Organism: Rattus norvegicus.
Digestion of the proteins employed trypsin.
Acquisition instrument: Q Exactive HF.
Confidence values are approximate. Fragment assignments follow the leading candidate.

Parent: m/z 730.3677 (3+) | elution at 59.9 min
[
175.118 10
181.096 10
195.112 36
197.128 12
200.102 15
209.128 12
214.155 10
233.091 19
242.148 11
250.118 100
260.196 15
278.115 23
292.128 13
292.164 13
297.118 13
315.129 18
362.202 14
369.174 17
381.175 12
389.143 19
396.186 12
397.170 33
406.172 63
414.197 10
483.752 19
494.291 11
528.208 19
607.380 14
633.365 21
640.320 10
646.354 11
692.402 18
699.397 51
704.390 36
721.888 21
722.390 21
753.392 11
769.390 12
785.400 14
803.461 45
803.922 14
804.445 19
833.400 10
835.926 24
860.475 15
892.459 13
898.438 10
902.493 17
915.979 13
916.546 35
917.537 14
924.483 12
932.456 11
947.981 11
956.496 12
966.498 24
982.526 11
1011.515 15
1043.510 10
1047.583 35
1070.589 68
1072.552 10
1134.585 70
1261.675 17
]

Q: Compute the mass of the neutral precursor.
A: By the relation M = (m/z − 1.00728) × 3, M is 2188.081 Da.

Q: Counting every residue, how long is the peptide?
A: Length: 19 residues.

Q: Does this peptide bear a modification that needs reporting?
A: Yes. Present: oxidation on M13.

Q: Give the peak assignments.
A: 250.118 -> a2, 260.196 -> y2, 278.115 -> b2, 389.143 -> b3-NH3, 406.172 -> b3, 483.752 -> y8++, 528.208 -> PAPM[Oxidation]D internal, 607.380 -> y5, 704.390 -> y6-H2O, 785.400 -> y14++, 803.922 -> y15-CH4SO++, 835.926 -> y15++, 892.459 -> y16++, 902.493 -> y8-CH4SO, 947.981 -> y17-NH3++, 956.496 -> y17++, 966.498 -> y8, 1070.589 -> y10-CH4SO, 1134.585 -> y10

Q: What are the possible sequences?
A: NYQLTSGYKPAPM[Oxidation]DLSFIK - 0.99
Probably mixed in: QADVMIVAGTLTNK/2 at m/z 730.89, with 200.102 -> b2, 315.129 -> b3, 362.202 -> y3, 414.197 -> b4, 803.461 -> y8, 916.546 -> y9, 1047.583 -> y10, 1261.675 -> y12